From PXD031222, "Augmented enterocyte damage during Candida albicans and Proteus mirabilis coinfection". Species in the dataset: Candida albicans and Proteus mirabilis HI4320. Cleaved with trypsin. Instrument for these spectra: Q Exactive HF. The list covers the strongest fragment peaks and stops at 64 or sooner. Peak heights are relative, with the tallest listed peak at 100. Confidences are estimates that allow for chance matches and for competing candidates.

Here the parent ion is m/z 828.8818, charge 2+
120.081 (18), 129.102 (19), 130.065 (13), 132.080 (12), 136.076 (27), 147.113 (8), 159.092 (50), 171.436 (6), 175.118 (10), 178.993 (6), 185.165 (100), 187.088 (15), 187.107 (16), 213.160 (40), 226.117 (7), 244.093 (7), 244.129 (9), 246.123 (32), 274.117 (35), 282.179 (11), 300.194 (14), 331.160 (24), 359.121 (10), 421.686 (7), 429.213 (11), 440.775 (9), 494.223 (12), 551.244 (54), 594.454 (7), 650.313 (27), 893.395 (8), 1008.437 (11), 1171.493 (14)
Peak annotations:
129.102  y1-H2O
136.076  immonium Y
147.113  y1
159.092  immonium W
185.165  a2
187.107  internal VS
213.160  b2
226.117  y2-H2O
244.093  internal NE
244.129  y2
246.123  internal SW-CO
274.117  internal SW
282.179  b3-H2O
300.194  b3
331.160  y3
359.121  internal DNE
494.223  y4
551.244  y5
650.313  y6
893.395  y8
1008.437  y9
1171.493  y10
Call: LVSWYDNEVGYSN(-nh3)K (more likely than not, 75%); alternatively none of these (less likely, 25%)